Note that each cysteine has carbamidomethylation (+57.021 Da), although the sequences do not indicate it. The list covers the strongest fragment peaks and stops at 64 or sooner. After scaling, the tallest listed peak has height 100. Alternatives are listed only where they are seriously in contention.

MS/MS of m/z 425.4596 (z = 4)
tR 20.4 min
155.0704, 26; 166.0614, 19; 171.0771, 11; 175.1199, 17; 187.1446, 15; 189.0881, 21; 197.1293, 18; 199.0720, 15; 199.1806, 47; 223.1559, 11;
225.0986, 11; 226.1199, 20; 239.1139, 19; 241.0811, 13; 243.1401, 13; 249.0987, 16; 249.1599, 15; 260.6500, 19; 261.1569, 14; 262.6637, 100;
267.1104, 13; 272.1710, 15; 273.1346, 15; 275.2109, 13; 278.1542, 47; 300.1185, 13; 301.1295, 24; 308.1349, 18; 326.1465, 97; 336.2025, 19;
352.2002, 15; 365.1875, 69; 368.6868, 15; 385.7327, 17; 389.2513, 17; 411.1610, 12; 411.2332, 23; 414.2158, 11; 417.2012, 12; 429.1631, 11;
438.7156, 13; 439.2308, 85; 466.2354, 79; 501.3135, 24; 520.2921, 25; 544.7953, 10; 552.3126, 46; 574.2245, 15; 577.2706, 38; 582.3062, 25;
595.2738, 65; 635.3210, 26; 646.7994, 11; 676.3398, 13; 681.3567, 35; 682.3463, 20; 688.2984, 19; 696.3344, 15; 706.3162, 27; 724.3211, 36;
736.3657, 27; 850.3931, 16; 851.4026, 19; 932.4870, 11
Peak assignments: 275.2109 (y2 +KK), 389.2513 (y3 +N), 520.2921 (y4 +M), 260.6500 (y4^2+), 635.3210 (y5 +D), 736.3657 (y6 +T), 368.6868 (y6^2+), 851.4026 (y7 +D), 417.2012 (y7-18^2+), 199.1806 (a2)
What it could be:
  IIYHSSFDTDMNKK: 90%
PTMs: none; Molecular formula: C75H115N19O24S; Share of listed intensity explained: 14%; Bond coverage: 6 of 13; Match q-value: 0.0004; Neutral mass: 1697.809 Da
Probable second peptide in the scan: STHLLEETSMK/3 at m/z 425.88, with 189.0881 (b2), 278.1542 (y2), 326.1465 (b3), 365.1875 (y3), 439.2308 (b4), 466.2354 (y4), 552.3126 (b5), 595.2738 (y5), 681.3567 (b6), 724.3211 (y6)

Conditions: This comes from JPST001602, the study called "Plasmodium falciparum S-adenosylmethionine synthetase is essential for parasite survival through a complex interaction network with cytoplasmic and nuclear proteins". The study characterises S-adenosylmethionine synthetase (PfSAMS) of Plasmodium falciparum with a conditional knockdown and proximity-dependent biotin identification (BioID). Parasite lines expressing PfSAMS fused to GFP-BirA were biotin-labelled, and biotinylated proteins from schizonts or gametocytes were enriched on streptavidin and compared with controls to define the PfSAMS interaction network. Experimental condition: organism: Plasmodium falciparum; strain: NF54; extract: streptavidin pull-down of biotinylated proteins; method: nanoLC-MS/MS Orbitrap Exploris 480 DDA positive mode. Cleaved with trypsin. Fragmentation was carried out by HCD.